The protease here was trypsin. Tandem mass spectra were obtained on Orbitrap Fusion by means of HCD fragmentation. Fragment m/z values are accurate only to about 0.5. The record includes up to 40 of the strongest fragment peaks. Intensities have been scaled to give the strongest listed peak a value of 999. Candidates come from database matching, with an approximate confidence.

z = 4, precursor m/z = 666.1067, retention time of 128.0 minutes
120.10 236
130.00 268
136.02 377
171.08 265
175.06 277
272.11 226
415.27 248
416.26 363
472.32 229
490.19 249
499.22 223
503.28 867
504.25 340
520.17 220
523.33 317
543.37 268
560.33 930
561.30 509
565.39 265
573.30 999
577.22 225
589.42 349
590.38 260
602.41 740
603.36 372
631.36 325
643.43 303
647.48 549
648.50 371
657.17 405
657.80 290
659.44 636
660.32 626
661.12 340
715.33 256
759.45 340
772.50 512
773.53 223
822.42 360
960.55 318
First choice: VGDFAVAVGNPFGLGQTATSGIVSALGR
Estimated probability: 0.90
Backbone bonds with an ion: 12 of 27
Observed mass: 2660.398 Da
Order taken from the database: V1-D3, F4-A5, A7-V8, G9-L14, G15-A18, T19-S20, A25-G27
Assignments:
120.10 236 imm F
130.00 268 n/a
136.02 377 n/a
171.08 265 n/a
175.06 277 y1
272.11 226 b3
415.27 248 n/a
416.26 363 y4
472.32 229 b5-H2O
490.19 249 b5
499.22 223 n/a
503.28 867 y5
504.25 340 y5 isotope
520.17 220 n/a
523.33 317 n/a
543.37 268 n/a
560.33 930 n/a
561.30 509 n/a
565.39 265 n/a
573.30 999 n/a
577.22 225 n/a
589.42 349 b6
590.38 260 n/a
602.41 740 y6
603.36 372 y6 isotope
631.36 325 n/a
643.43 303 n/a
647.48 549 n/a
648.50 371 n/a
657.17 405 n/a
657.80 290 n/a
659.44 636 y14 2+
660.32 626 n/a
661.12 340 n/a
715.33 256 y7
759.45 340 b8
772.50 512 y8
773.53 223 y8 isotope
822.42 360 n/a
960.55 318 y10